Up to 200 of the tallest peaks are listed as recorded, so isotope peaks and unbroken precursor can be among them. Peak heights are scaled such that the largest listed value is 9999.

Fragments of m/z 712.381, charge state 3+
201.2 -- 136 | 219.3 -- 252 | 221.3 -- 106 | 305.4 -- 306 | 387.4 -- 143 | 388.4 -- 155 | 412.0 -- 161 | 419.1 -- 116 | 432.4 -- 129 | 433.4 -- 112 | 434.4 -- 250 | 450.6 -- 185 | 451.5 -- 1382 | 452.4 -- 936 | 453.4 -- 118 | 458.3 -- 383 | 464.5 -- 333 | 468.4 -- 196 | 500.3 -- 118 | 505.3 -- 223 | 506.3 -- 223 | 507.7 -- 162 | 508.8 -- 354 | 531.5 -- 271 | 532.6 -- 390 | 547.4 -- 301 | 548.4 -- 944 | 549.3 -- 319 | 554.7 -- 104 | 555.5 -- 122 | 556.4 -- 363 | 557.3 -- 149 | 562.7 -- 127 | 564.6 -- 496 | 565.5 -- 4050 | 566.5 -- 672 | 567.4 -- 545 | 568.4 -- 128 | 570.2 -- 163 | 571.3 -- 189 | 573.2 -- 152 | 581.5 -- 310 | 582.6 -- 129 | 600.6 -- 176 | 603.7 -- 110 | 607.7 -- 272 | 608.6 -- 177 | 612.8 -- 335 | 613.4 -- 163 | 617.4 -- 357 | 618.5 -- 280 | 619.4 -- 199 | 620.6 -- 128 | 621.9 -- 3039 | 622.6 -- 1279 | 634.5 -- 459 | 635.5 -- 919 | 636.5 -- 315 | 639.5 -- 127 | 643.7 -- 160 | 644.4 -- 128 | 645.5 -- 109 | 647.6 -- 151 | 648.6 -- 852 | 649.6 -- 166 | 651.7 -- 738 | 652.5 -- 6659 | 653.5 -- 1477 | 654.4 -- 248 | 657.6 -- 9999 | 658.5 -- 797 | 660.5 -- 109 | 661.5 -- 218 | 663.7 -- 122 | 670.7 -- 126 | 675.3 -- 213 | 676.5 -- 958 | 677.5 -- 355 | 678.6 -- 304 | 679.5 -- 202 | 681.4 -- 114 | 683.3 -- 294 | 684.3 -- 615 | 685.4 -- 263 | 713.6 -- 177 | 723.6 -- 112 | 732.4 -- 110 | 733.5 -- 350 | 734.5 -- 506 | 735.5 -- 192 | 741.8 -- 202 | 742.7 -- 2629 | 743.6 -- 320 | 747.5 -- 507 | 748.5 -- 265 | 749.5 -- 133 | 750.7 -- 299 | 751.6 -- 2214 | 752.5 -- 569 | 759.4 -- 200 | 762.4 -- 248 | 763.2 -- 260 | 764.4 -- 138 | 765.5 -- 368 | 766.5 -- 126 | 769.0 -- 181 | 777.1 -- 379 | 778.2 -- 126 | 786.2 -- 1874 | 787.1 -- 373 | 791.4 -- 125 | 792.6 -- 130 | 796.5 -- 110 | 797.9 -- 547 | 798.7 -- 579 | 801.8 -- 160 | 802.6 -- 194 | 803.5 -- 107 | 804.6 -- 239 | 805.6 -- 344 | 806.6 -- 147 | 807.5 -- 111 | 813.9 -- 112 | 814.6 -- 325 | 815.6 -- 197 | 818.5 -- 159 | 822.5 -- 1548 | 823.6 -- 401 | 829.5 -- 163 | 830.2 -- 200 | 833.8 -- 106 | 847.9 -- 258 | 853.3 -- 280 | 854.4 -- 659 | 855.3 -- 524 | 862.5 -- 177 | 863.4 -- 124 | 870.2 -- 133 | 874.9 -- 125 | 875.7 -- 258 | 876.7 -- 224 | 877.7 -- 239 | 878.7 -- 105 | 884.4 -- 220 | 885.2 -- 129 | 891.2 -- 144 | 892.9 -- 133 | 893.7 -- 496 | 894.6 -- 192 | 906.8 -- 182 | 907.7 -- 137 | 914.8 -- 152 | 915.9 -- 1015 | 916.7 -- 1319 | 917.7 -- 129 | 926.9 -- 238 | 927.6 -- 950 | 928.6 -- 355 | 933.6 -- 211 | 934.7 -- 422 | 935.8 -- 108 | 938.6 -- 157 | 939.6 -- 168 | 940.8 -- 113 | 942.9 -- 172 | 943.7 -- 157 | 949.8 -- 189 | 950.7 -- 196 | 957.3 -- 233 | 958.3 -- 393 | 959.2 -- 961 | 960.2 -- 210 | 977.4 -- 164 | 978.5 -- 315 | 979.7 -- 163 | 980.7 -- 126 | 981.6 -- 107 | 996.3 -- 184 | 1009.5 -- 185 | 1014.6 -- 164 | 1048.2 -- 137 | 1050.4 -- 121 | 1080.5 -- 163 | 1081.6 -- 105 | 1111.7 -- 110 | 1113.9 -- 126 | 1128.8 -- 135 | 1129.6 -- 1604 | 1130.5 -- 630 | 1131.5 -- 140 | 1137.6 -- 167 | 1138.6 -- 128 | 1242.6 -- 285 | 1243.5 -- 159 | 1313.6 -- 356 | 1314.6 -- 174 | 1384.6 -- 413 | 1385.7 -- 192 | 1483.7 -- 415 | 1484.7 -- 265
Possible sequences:
1. (itraq8)-FDSC(cam)LSDLAAVSNK(itraq8) (confidence 0.99)
PTMs: an iTRAQ 8-plex tag on the N-terminus, carbamidomethylation on C4 and an iTRAQ 8-plex tag on K14
Formula: C78[13C]14H151N23[15N]2O30S
Monoisotopic mass: 2134.1190 Da
Matched intensity: 53%
Backbone bonds with an ion: 9 of 13
Interpreted peaks:
- y1, 451.5
- y2, 565.5
- y3, 652.5
- y4, 751.6
- y5, 822.5
- y6, 893.7
- y10(2+), 661.5
- b4, 814.6
- b5, 927.6
- b7, 1129.6
- b8(2+), 621.9
- b9(2+), 657.6
- b11(2+), 742.7
- b12(2+), 786.2
- y1-NH3, 434.4
- y2-NH3, 548.4
- y3-H2O, 634.5
- y3-NH3, 635.5
- y4-NH3, 734.5
- y5-H2O, 804.6
- y5-NH3, 805.6
- b9-H2O(2+), 648.6
- y2 M+1, 566.5
- y3-NH3 M+1, 636.5
- y3 M+1, 653.5
- y4-NH3 M+1, 735.5
- y4 M+1, 752.5
- y5-NH3 M+1, 806.6
- b4 M+1, 815.6
- y5 M+1, 823.6
- y6 M+1, 894.6
- b5 M+1, 928.6
- b7 M+1, 1130.5

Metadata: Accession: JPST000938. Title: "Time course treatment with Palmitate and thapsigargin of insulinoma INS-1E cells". This sample is of Rattus rattus origin. Recorded for this sample: material: INS-1E insulinoma cells; strain: INS-1E. Proteins were cut into peptides with trypsin. MS/MS on LTQ Orbitrap Velos, fragmentation by CID. Low-resolution MS/MS; allow 0.5 m/z on fragment masses.